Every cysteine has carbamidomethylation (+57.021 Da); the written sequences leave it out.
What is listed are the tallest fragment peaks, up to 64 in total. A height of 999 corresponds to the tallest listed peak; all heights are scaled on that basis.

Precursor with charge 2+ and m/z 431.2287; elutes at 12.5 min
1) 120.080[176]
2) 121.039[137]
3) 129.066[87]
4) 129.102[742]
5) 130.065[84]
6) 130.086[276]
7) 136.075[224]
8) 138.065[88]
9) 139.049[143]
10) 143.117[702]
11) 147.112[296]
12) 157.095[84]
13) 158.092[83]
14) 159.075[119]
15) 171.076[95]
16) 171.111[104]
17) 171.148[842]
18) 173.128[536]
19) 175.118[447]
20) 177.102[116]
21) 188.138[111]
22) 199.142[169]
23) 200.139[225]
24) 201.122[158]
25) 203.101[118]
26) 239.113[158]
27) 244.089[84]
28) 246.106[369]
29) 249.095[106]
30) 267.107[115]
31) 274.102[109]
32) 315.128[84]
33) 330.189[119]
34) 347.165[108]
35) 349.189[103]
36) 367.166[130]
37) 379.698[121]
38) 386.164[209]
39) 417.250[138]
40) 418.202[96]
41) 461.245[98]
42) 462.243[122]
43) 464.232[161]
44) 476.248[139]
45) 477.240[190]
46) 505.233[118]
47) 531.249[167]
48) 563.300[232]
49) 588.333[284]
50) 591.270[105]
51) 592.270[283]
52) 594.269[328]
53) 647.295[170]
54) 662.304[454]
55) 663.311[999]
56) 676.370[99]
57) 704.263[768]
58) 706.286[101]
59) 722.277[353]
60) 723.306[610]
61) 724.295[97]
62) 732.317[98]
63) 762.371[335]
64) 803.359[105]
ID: VVADQAMK [0.99]
Mass error: +0.3 ppm; Explained intensity: 31%; Bonds covered: 6 of 7; Taxon: Caenorhabditis elegans; Precursor neutral mass: 860.443 Da; Order not fixed by the main ion series: A6-M7
Peak identities:
129.102  y1-H2O
130.086  y1-NH3
147.112  y1
171.148  a2
199.142  b2
315.128  int. ADQ
349.189  y3
386.164  int. ADQA
477.240  y4
592.270  y5
663.311  y6
762.371  y7

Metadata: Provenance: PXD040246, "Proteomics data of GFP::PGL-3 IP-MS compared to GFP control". Source species: Caenorhabditis elegans. Conditions of this sample: material: embryos; treatment: heat stress (26 °C); extract: GFP-Trap immunoprecipitation. The sample was digested using trypsin. Acquisition details: instrument Orbitrap Exploris 480, fragmentation HCD.